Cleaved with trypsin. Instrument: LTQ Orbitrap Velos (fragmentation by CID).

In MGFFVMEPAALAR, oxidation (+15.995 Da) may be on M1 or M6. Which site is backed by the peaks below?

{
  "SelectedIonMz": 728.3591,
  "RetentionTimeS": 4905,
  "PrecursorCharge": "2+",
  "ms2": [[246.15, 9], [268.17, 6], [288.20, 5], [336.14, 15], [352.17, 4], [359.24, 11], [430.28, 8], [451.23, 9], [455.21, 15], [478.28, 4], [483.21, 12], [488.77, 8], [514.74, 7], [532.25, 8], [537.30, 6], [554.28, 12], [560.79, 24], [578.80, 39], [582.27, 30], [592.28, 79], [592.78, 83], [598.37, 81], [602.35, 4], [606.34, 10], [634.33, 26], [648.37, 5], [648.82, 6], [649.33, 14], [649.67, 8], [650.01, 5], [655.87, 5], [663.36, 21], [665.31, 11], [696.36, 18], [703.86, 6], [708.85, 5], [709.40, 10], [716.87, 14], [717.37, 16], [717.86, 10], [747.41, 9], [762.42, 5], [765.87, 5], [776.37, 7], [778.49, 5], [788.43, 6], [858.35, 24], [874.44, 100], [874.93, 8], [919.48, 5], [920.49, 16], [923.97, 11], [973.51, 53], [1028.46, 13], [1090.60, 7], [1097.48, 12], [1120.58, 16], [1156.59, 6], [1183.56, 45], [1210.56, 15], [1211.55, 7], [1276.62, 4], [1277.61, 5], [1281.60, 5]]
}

It sits on M6: MGFFVM[+15.9949]EPAALAR. There is a fit between b5 at 582.27, y8 at 874.44 and y9 at 973.51 and M6, and none between b5 at 582.27, y8 at 874.44 and y9 at 973.51 and M1.

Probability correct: 0.99
Interpreted peaks:
y2 246.15
b3 336.14
y3 359.24
y4 430.28
internal GFFV 451.23
a4 455.21
b4 483.21
a5 554.28
y10 2+ 560.79
b5 582.27
y6 598.37
y11 2+ 634.33
b6-CH4SO 665.31
precursor-CH4SO 2+ 696.36
y7-H2O 709.40
b7 858.35
y8 874.44
y9 973.51
b10 1097.48
y10 1120.58
b11 1210.56
b12 1281.60